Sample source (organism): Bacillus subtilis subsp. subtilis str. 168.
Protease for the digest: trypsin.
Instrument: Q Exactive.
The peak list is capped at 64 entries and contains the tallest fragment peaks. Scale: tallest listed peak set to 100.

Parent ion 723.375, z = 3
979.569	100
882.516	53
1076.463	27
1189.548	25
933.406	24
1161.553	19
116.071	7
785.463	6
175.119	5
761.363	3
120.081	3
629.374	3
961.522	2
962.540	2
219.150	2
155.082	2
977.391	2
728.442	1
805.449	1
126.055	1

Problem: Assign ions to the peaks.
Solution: y1 (175.12); y5 (629.37); y6 (728.44); y7 (785.46); y8 (882.52); y9 (979.57); b6 (761.36); b8 (933.41); b9 (1076.46); b10 (1189.55); y9-NH3 (962.54); a2 (219.15); a10 (1161.55); internal PG (155.08); imm(F) (120.08)

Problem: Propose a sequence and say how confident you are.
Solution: VFNREDGDE(+14.02)LPPGVNQLVR
Reliability: strong
Also possible: none found